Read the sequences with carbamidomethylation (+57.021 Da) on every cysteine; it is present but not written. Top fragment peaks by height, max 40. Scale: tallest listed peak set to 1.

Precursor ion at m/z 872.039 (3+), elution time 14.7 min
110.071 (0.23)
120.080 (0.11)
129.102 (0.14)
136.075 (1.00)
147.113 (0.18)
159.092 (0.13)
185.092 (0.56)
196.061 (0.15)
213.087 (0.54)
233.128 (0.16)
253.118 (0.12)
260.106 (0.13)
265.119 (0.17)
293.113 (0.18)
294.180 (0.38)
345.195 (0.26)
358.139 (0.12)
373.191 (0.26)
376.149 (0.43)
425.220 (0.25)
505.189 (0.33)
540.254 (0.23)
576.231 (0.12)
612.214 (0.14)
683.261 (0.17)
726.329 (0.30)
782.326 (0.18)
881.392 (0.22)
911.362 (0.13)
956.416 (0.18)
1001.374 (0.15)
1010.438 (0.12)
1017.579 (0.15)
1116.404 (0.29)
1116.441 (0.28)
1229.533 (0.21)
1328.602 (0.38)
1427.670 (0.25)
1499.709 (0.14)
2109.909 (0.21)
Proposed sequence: DPYEACDGAHAVVICTEWDMFK, probability 99%
PTMs: only the fixed ones
Explained intensity: 77%
Backbone bonds with an ion: 15 of 21
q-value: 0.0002
Measured neutral mass: 2613.095 Da
Matched peaks: 110.071 [imm H] | 120.080 [imm F] | 129.102 [y1-H2O] | 136.075 [imm Y] | 147.113 [y1] | 159.092 [imm W] | 185.092 [a2] | 213.087 [b2] | 265.119 [int(YE-CO)] | 293.113 [int(YE)] | 294.180 [y2] | 358.139 [b3-H2O] | 373.191 [int(VIC)] | 376.149 [b3] | 425.220 [y3] | 505.189 [b4] | 540.254 [y4] | 576.231 [b5] | 726.329 [y5] | 956.416 [y7] | 1116.404 [b10] | 1116.441 [y8] | 1229.533 [y9] | 1328.602 [y10] | 1427.670 [y11] | 2109.909 [y18]

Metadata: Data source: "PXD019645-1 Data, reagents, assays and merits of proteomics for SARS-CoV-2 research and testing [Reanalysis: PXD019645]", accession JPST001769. Proteins were digested with trypsin. The instrument in this experiment was Orbitrap Fusion Lumos.